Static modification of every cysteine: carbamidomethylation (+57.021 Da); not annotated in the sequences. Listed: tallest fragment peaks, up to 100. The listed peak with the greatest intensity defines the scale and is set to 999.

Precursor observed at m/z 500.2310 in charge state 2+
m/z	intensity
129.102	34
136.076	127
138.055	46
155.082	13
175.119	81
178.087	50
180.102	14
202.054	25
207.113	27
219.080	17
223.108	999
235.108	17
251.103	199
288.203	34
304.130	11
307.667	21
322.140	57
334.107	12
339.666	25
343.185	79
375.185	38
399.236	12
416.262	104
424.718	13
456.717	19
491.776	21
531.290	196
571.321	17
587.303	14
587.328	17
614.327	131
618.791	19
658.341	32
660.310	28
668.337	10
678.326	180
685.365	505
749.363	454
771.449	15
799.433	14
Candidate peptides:
1. SYAM[Oxidation]DQIR [99%]
Chemical formula: C41H66N12O15S
Calculated mass: 998.4491 Da
Share of listed intensity explained: 91%
Protein's organism: Sulfurospirillum multivorans
Order not shown by the fragments: none
Annotation: y1 (175.119) | y2 (288.203) | y3 (416.262) | y4 (531.290) | y5 (678.326) | y5^2 (339.666) | y6 (749.363) | y6^2 (375.185) | y7^2 (456.717) | b2 (251.103) | b3 (322.140) | y3-17 (399.236) | y5-64 (614.327) | y5-18 (660.310) | y5-64^2 (307.667) | y6-64 (685.365) | y6-64^2 (343.185) | y7-64^2 (424.718) | b3-18 (304.130) | a2 (223.108) | int(YA-28) (207.113) | int(AM[Oxidation]) (219.080) | int(YA) (235.108) | int(AM[Oxidation]D) (334.107) | immonium Y (136.076)

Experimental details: Species in the dataset: Sulfurospirillum multivorans and Sulfurospirillum cavolei NBRC 109482. Experimental condition: material: cells; extract: crude extract, short SDS gel cleanup. Protein digestion was performed with trypsin. Which instrument and fragmentation? Orbitrap Fusion and HCD.